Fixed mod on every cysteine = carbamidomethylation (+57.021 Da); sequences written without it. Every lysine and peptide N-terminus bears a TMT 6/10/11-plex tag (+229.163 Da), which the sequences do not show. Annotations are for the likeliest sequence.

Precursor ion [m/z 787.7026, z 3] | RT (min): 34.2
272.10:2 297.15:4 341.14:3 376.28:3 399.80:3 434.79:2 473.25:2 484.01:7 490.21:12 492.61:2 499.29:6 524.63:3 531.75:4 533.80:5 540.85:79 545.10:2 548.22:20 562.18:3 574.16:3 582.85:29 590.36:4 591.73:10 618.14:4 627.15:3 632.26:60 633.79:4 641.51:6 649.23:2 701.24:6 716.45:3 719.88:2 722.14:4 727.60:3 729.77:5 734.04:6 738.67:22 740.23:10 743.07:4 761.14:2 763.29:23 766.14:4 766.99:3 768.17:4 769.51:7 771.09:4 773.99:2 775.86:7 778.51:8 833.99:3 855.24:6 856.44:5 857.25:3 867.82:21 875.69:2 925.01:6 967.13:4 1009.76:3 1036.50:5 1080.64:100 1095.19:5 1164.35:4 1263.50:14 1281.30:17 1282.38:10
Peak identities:
y2 +PR	272.10
y7	740.23
y8 +D	855.24
y10 +PQ	1080.64
y10^2+	540.85
y11^2+ +V	590.36
y12^2+ +S	633.79
b3 +DEA	545.10
b4 +S	632.26
b7 +S[+79.9663]PA	967.13
b8 +Q	1095.19
b8^2+	548.22
b9^2+ +S	591.73
b10 +V	1281.30
b17^2+	1009.76
b5-H3PO4	701.24
b9-H2O	1164.35
b10-H2O	1263.50
b10 isotope	1282.38
Sequences that fit:
- DEASS[+79.9663]PAQSVPQDPAQTAPR - 85%
- DEAS[+79.9663]SPAQSVPQDPAQTAPR - 15%
The site of the modification is ambiguous.
Molecular formula: C92[13C]4H155N27[15N]O39P; Monoisotopic mass: 2360.0848 Da; Mass error: +0.5 ppm; Cleavages seen: 10 of 19; Residues whose order the peaks leave open: D1-A3, S5-A7, P11-Q12, P14-T17, P19-R20

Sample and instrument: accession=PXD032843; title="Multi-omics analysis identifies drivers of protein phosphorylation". The biological material was derived from Mus musculus. Sample details: strain: Collaborative Cross strains (mixed in multiplex); material: liver; treatment: fasted 6 hours; extract: Fe-NTA phosphopeptide enrichment; multiplexed samples: male and female mice of 58 Collaborative Cross strains plus pooled reference. The proteins had been digested by trypsin. Which fragmentation method? CID. Fragments were measured at unit resolution, so match them within 0.5 m/z.